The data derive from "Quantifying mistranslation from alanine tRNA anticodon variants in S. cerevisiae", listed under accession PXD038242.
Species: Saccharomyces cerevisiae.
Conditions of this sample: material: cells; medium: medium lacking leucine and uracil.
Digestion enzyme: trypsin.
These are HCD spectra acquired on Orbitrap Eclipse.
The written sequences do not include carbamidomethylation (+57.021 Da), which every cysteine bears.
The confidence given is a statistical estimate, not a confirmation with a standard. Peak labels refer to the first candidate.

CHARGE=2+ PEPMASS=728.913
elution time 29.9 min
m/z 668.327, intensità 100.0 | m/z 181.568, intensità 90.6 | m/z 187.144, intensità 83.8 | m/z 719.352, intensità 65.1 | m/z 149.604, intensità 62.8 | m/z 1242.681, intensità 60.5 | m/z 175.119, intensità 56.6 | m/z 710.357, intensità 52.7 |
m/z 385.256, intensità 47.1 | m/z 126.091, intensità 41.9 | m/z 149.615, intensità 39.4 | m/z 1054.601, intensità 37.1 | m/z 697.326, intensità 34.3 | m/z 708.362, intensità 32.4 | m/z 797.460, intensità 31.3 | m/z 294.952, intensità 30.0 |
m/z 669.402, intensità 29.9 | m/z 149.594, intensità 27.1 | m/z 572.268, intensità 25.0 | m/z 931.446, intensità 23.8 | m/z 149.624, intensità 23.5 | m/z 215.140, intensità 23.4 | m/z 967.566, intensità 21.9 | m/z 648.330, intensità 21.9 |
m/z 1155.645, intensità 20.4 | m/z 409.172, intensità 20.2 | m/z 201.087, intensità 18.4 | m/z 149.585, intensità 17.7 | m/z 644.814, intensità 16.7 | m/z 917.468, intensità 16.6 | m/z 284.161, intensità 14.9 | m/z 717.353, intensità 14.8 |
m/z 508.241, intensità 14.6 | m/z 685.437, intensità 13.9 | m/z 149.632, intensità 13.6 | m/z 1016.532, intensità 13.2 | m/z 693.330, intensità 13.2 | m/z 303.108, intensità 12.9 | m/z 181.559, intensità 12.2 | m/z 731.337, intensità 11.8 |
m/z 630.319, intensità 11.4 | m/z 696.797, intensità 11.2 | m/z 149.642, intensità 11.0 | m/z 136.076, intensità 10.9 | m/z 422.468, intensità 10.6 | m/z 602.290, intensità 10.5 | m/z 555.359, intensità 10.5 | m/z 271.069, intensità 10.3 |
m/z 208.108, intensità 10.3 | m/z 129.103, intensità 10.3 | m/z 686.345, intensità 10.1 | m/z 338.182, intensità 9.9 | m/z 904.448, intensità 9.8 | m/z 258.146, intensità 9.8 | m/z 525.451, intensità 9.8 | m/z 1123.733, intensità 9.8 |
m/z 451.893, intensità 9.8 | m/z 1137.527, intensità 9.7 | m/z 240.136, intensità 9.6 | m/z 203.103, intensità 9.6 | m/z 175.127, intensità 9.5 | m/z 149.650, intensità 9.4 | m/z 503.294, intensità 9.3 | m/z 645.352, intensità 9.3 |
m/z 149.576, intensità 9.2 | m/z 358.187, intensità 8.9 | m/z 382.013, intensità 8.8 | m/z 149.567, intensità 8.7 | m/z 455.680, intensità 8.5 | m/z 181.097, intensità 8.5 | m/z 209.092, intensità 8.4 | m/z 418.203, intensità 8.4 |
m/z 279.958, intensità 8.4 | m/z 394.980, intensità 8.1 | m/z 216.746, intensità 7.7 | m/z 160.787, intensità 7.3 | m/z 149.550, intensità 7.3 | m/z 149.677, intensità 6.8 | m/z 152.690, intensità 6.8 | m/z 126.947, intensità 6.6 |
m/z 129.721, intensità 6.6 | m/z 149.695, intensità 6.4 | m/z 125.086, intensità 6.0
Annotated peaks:
126.09 Imm-K(ac)-NH3
175.12 y1
187.14 a2
215.14 b2
284.16 b3-H2O
385.26 y3
555.36 y4
669.40 y5
797.46 y6
967.57 y7
1054.60 y8
1155.65 y9
1242.68 y10
Interpretation: TLSTSK(ac)QNK(ac)PIR, high
PTMs: acetylation on K6 and acetylation on K9
Elemental formula: C62H109N19O21
Monoisotopic mass: 1455.8045 Da
Bond coverage: 9 of 11
Source protein: Serine/threonine-protein kinase BCK1/SLK1/SSP31 (BCK1, Q01389)
Residues: 820-831
Precursor neutral mass: 1455.811 Da
Order not fixed by the main ion series: T1-L2, P10-I11